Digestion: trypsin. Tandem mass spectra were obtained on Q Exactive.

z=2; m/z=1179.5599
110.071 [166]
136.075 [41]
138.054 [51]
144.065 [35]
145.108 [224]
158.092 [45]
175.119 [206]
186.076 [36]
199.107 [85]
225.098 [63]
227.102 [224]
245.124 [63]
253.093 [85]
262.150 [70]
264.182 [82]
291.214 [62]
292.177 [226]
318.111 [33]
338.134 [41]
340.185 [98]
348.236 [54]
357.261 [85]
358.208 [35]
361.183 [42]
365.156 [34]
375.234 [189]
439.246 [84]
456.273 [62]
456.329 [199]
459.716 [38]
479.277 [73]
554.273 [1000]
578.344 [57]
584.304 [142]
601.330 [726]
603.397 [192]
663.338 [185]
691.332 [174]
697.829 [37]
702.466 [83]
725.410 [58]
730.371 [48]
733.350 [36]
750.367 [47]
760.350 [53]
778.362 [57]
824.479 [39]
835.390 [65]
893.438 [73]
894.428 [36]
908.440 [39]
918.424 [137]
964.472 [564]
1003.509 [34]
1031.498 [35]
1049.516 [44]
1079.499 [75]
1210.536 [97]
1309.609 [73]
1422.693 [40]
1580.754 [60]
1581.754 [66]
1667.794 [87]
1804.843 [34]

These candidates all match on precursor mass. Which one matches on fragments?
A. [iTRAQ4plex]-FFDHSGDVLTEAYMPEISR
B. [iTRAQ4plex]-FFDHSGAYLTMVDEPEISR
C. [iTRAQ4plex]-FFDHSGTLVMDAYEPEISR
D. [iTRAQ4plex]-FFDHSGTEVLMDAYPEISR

It is C, [iTRAQ4plex]-FFDHSGTLVMDAYEPEISR. The number of matched b and y ions is 13 for A, 14 for B, 23 for C and 14 for D.

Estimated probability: 0.99
What each peak is: immonium H at 110.071 | immonium Y at 136.075 | whole tag at 145.108 | y1-NH3 at 158.092 | y1 at 175.119 | internal-EP-CO at 199.107 | internal-HS at 225.098 | internal-EP at 227.102 | y2-NH3 at 245.124 | internal-DH at 253.093 | y2 at 262.150 | a1 at 264.182 | b1 at 292.177 | internal-MDA at 318.111 | internal-PEI at 340.185 | y3-NH3 at 358.208 | y3 at 375.234 | b2 at 439.246 | b3 at 554.273 | y5-NH3 at 584.304 | y5 at 601.330 | a4 at 663.338 | b4 at 691.332 | b11++ at 697.829 | y6 at 730.371 | b12++ at 733.350 | a5 at 750.367 | b5-H2O at 760.350 | b5 at 778.362 | b6 at 835.390 | y7 at 893.438 | b7-H2O at 918.424 | y8 at 964.472 | b8-H2O at 1031.498 | b8 at 1049.516 | y9 at 1079.499 | y10 at 1210.536 | y11 at 1309.609 | y12 at 1422.693 | y14 at 1580.754 | y14 isotope at 1581.754 | y15 at 1667.794 | y16 at 1804.843